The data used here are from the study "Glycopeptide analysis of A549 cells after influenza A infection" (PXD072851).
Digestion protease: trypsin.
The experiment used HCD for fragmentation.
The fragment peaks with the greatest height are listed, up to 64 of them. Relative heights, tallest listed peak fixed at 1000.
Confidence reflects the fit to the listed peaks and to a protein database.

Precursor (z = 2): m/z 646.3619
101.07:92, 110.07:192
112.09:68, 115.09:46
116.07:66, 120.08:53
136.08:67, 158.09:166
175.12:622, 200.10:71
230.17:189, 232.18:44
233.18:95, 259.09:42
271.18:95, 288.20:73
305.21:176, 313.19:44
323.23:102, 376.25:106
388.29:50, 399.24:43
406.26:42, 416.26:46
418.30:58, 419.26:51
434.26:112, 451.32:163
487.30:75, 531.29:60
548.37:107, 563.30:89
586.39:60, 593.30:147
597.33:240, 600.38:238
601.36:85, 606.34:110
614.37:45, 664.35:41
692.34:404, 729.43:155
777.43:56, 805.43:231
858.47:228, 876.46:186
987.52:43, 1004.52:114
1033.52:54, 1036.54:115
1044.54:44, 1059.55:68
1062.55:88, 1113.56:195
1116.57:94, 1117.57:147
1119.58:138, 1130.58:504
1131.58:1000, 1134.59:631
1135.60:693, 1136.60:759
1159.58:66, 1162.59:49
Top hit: [TMTpro]-EEEIAQLR - 99%
Matched intensity: 33%
Backbone bonds with an ion: 7 of 7
Species: Homo sapiens
Observed mass: 1290.709 Da
Marked peaks: 175.12 y1+, 288.20 y2+, 416.26 y3+, 487.30 y4+, 600.38 y5+, 729.43 y6+, 858.47 y7+, 434.26 b1+, 563.30 b2+, 692.34 b3+, 805.43 b4+, 876.46 b5+, 1004.52 b6+, 158.09 y1-NH3+, 271.18 y2-NH3+, 399.24 y3-NH3+, 406.26 a1+, 664.35 a3+, 777.43 a4+, 313.19 int IAQ, 101.07 immonium Q, 112.09 immonium R-NH3, 305.21 whole tag